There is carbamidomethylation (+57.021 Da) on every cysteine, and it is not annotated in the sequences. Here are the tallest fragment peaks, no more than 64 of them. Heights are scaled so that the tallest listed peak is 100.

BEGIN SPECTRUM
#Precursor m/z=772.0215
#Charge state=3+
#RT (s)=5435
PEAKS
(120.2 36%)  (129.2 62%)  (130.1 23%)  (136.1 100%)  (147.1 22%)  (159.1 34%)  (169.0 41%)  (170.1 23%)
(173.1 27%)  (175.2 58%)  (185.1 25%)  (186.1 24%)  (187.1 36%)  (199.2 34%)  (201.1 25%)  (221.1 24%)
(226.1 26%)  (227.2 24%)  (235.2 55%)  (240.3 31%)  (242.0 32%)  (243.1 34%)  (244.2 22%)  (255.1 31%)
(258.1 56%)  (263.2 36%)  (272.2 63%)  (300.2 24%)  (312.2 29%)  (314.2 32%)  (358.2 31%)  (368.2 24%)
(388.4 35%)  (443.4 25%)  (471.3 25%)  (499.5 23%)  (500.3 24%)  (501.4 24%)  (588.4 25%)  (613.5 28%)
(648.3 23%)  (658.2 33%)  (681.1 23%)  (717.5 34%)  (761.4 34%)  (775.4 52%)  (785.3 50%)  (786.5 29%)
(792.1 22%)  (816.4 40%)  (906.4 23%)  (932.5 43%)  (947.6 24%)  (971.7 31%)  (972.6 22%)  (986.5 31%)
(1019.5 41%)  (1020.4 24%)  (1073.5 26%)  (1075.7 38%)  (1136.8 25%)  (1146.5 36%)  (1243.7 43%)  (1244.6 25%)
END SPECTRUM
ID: HNTFFQMAGNFSFGDYFKR
ID confidence: 99%
PTMs: none; Molecular formula: C108H144N28O28S; Calculated monoisotopic mass: 2313.0426 Da; Error: +0.0 ppm; Explained intensity: 29%; Order not shown by the fragments: H1-F4, F5-Q6, A8-F11, G14-Y16, F17-K18
Peak identities: 175.2 = y(1), 226.1 = y(3)^2, 785.3 = y(6), 932.5 = y(7), 1019.5 = y(8), 500.3 = b(4), 775.4 = b(6), 388.4 = b(6)^2, 906.4 = b(7), 648.3 = b(11)^2, 235.2 = b(2)-NH3, 120.2 = imm. F, 136.1 = imm. Y, 786.5 = y(6) isotope, 1020.4 = y(8) isotope

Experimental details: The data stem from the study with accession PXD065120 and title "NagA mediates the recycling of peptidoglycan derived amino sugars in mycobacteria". Taxon: Mycolicibacterium smegmatis. Sample conditions: material: whole cells; medium: Middlebrook 7H9; time: mid-exponential phase (OD600 0.8); genotype: nagA deletion mutant. Enzyme: trypsin. Mass spectrometer used: Orbitrap Fusion. Fragment m/z values are accurate only to about 0.5.